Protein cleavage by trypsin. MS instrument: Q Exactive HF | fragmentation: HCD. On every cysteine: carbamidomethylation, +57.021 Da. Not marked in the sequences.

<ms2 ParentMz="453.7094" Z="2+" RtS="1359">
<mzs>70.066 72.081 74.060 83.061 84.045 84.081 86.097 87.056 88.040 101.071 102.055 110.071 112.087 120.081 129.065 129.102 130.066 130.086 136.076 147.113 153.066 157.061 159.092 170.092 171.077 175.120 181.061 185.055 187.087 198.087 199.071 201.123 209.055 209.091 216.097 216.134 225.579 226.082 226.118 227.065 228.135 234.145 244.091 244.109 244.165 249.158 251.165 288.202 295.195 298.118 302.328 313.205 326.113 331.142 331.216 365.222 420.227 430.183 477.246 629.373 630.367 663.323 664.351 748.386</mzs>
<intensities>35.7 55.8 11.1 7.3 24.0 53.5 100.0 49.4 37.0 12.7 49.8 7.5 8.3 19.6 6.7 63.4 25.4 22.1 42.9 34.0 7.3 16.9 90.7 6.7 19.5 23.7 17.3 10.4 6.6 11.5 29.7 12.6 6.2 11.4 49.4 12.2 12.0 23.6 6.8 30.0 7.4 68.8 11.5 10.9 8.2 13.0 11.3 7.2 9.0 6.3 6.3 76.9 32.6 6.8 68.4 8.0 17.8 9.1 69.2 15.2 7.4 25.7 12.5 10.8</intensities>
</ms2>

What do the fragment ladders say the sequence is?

The neutral mass is 905.404 Da for the 2+ precursor at m/z 453.7094.

y ladder from the C-terminus, baseline water + proton = 19.018:
y1 147.113: +128.095 = K
y2 234.145: +87.032 = S
y3 420.227: +186.082 = W
y4 477.246: +57.019 = G
y5 663.323: +186.077 = W
Mass difference, last y ion to MH+: 243.09 = possibly D + Q, or E + N, or G + W (order not shown)

Together the steps give (243.09 Da)WGWSK, with each open stretch written as its mass.

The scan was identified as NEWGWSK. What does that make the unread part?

- NE: calculated 243.086, observed 243.09
The peptide's calculated mass is 905.403 Da.

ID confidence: very strong, 99%
Assignments: 84.045 imm. E-H2O, 84.081 imm. K-NH3, 87.056 a1, 102.055 imm. E, 129.102 y1-H2O, 130.086 y1-NH3, 147.113 y1, 159.092 imm. W, 216.097 a2, 216.134 y2-H2O, 226.082 b2-H2O, 227.065 b2-NH3, 234.145 y2, 244.091 b2, 331.142 internal GWS, 420.227 y3, 477.246 y4, 663.323 y5